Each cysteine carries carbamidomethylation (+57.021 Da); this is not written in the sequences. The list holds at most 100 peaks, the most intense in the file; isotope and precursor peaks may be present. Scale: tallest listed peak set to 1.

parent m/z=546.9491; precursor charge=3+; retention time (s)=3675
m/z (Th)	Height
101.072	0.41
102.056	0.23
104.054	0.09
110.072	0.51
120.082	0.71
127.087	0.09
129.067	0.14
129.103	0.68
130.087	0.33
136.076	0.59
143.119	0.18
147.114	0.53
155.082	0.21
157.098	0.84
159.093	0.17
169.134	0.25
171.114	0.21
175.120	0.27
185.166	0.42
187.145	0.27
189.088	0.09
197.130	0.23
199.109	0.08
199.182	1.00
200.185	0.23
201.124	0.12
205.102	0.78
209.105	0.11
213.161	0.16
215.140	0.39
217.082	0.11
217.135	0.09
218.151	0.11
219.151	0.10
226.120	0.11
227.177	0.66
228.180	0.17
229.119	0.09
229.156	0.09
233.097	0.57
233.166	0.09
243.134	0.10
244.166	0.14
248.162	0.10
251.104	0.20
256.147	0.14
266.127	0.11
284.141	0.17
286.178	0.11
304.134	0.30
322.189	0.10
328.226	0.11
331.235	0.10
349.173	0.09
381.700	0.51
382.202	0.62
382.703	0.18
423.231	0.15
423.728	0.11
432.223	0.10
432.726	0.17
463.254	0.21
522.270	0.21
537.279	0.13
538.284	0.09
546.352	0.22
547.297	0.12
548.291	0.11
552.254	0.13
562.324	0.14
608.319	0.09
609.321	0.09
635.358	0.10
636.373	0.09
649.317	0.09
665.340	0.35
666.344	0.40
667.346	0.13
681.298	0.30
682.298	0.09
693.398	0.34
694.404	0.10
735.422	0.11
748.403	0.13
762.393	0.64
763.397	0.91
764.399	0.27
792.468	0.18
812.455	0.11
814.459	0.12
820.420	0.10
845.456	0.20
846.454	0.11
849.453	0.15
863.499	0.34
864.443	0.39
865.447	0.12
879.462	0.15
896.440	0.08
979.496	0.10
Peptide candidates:
1. HQSQAEIPWVSQTK: 90%
Chemical formula: C72H111N21O23; Intensity explained: 19%; Bonds covered: 9 of 13; Species: Candida albicans; Residues whose order the peaks leave open: H1-Q2, S3-A5, S11-Q12
Fragment annotation:
| m/z | ion |
|---|---|
| 129.10 | y1-H2O |
| 147.11 | y1 |
| 110.07 | H immonium |
| 101.07 | Q immonium |
| 130.09 | y1-NH3 |
| 681.30 | b6 |
| 102.06 | E immonium |
| 463.25 | y4 |
| 845.46 | y7 |
| 159.09 | W immonium |
| 423.23 | y7²⁺ |
| 562.32 | y5 |
| 748.40 | y6 |
| 552.25 | b5 |
| 266.13 | b2 |
| 846.45 | y7 13C |
| 248.16 | y2 |
| 682.30 | b6 13C |

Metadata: The specimen is from Candida albicans. Sample conditions: material: isolated mitochondria; extract: FASP trypsin digest. Proteins were digested with trypsin. Instrument: LTQ Orbitrap Elite, HCD.